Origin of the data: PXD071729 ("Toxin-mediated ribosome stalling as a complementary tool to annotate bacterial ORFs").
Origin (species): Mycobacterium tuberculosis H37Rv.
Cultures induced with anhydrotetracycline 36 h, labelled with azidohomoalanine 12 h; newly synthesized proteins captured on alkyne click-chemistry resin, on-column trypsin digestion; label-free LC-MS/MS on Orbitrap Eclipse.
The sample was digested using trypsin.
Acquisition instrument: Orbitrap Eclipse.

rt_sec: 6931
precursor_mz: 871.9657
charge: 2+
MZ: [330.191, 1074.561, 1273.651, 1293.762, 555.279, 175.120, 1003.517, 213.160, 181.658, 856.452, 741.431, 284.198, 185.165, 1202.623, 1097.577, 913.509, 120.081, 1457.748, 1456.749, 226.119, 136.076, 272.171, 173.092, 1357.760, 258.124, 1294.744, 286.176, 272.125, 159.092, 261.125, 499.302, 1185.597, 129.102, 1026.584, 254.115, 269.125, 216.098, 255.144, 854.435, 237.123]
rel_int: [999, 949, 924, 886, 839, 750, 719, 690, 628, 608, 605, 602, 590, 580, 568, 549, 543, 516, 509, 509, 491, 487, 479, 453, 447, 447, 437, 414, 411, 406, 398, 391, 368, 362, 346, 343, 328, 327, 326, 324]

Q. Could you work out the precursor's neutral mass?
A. 1741.917 Da = 2 × (m/z − 1.00728).

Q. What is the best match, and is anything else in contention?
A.
- LVAWAQAFDELGGLPR | almost certain, 99%

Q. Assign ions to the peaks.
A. [(1074.561, "y(10)"), (1273.651, "y(12)"), (175.120, "y(1)"), (1003.517, "y(9)"), (213.160, "b(2)"), (856.452, "y(8)"), (741.431, "y(7)"), (284.198, "b(3)"), (185.165, "a(2)"), (1202.623, "y(11)"), (120.081, "imm(F)"), (272.171, "y(2)"), (258.124, "int. AW"), (159.092, "imm(W)"), (499.302, "y(5)"), (1185.597, "y(11)-NH3"), (255.144, "y(2)-NH3")]

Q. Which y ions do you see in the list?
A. y1, y2, y5, y7, y8, y9, y10, y11 and y12.

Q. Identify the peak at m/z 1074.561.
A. Ion y(10) is the peak at m/z 1074.561: the last 10 residues (AFDELGGLPR), charge 1+.

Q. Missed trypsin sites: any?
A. No, none.